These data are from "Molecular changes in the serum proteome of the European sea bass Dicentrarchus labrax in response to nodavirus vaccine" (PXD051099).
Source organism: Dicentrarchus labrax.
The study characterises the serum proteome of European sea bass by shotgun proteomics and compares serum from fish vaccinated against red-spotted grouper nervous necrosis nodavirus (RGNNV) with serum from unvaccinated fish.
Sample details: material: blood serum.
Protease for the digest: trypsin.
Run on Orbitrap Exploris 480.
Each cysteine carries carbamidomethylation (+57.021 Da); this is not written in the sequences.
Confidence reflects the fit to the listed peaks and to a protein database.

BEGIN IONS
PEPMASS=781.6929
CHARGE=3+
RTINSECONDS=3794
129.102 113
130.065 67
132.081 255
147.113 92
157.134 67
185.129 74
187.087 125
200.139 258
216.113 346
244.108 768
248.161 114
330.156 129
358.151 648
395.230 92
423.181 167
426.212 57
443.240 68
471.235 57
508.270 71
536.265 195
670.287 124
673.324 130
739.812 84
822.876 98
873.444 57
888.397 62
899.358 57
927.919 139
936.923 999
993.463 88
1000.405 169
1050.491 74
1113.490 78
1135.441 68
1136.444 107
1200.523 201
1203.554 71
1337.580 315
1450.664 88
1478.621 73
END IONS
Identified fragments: 129.102 (y1-H2O+), 147.113 (y1+), 216.113 (a2+), 244.108 (b2+), 248.161 (y2+), 330.156 (a3+), 358.151 (b3+), 395.230 (y3+), 423.181 (internal-PMGH), 443.240 (a4+), 471.235 (b4+), 536.265 (internal-PMGHI), 670.287 (y5+), 673.324 (internal-PMGHIH), 822.876 (y14++), 888.397 (y15++), 899.358 (y7+), 927.919 (y16-H2O++), 936.923 (y16++), 993.463 (y17++), 1000.405 (y8+), 1050.491 (y18++), 1113.490 (y9+), 1200.523 (y10+), 1337.580 (y11+), 1450.664 (y12+)
Rank 1: GWNIPMGHIHSITNDCDFTK - 99%
Mods: only the fixed ones; Formula: C102H151N29O31S2; Error: -0.1 ppm; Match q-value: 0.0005; Observed mass: 2342.057 Da; Termini: one end was not made by the enzyme